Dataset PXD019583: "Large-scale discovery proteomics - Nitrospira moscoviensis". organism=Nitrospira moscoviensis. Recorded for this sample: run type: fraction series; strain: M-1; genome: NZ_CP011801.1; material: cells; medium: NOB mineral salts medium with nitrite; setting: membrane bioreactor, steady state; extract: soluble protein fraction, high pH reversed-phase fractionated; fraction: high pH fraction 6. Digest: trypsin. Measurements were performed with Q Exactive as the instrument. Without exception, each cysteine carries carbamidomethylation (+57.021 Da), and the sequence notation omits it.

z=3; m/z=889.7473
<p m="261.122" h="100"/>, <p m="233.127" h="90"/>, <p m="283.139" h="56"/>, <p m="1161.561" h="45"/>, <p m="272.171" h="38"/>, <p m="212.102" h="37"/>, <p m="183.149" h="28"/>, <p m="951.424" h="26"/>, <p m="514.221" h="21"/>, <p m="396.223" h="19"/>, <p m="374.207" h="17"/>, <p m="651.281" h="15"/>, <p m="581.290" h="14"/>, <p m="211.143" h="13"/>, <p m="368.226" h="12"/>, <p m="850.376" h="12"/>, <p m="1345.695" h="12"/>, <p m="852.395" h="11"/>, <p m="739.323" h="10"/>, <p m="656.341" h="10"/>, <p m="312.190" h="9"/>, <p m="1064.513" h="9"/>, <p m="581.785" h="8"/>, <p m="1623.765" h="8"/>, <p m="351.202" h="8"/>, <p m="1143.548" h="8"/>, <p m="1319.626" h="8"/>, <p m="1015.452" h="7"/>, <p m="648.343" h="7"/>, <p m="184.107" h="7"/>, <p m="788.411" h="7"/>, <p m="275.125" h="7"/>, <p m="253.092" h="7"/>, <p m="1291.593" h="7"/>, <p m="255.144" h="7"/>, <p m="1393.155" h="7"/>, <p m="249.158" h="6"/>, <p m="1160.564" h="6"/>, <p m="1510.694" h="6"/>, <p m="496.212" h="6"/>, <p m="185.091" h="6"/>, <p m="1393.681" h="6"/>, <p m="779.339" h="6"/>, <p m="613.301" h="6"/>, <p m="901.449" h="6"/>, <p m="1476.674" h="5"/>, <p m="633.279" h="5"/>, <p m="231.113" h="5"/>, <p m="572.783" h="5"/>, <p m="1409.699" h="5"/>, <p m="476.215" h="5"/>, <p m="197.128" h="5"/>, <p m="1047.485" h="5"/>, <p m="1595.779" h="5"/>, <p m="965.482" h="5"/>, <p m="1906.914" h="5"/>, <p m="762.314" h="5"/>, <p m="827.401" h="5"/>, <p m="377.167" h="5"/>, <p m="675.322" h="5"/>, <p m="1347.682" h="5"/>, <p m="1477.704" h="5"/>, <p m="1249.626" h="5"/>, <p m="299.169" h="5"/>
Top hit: GESPESQEVMAIPSPYLLSM[Oxidation]CIGR
Estimated confidence: 60%
Annotation:
y6	739.32
y7	852.40
y8	965.48
y10^2	613.30
y12	1409.70
y6-CH4SO	675.32
y14-H2O^2	788.41